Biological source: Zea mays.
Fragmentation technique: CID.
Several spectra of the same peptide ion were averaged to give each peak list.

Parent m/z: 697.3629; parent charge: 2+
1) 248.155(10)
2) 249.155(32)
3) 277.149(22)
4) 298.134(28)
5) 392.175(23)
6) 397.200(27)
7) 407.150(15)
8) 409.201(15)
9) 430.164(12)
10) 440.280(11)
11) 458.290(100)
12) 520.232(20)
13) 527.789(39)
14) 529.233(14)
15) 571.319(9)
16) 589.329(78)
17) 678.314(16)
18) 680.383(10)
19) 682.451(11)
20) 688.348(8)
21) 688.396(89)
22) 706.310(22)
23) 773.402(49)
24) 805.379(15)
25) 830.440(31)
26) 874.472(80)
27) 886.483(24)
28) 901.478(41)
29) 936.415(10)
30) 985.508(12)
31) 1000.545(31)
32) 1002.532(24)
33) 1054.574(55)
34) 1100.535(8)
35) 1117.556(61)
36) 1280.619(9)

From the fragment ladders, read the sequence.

With m/z 697.3629 and charge 2+, the precursor has a neutral mass of 1392.711 Da.

Stepping through the y ions from the C-terminus, beginning from water plus a proton (19.018):
y2 248.155: +229.137 = a gap that may be K + T (this step gives no order)
y4 458.290: +210.135 = a gap that may be L/I + P (this step gives no order)
y5 589.329: +131.039 = M
y6 688.396: +99.067 = V
y7 874.472: +186.076 = W
y8 1002.532: +128.060 = Q
y9 1117.556: +115.024 = D
y10 1280.619: +163.063 = Y
Subtracting the last y ion from MH+: 113.10 = L/I

b-ion ladder, read starting at the N-terminus, from a single proton (1.007):
b2 277.149: +276.142 = a gap that may be L/I + Y (this step gives no order)
b3 392.175: +115.026 = D
b4 520.232: +128.057 = Q
b5 706.310: +186.078 = W
b6 805.379: +99.069 = V
b7 936.415: +131.036 = M

Result: LYDQWVM(210.135 Da)(229.137 Da), incomplete where a mass is shown. Mass does not tell L from I, so L stands for either.

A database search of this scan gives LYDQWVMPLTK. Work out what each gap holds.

- PL: calculated 210.137, observed 210.135
- TK: calculated 229.143, observed 229.137
Peptide mass: 1392.711 Da (calculated).

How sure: 99%
Fragment assignments: {"y2": 248.155, "a2": 249.155, "b2": 277.149, "b3": 392.175, "internal YDQ": 407.150, "internal DQW": 430.164, "y4-H2O": 440.280, "y4": 458.290, "b4": 520.232, "internal DQWV": 529.233, "y5-H2O": 571.319, "y5": 589.329, "a5": 678.314, "precursor-H2O²⁺": 688.348, "y6": 688.396, "b5": 706.310, "b6": 805.379, "y7": 874.472, "b7": 936.415, "y8-NH3": 985.508, "y8": 1002.532, "y9-NH3": 1100.535, "y9": 1117.556, "y10": 1280.619}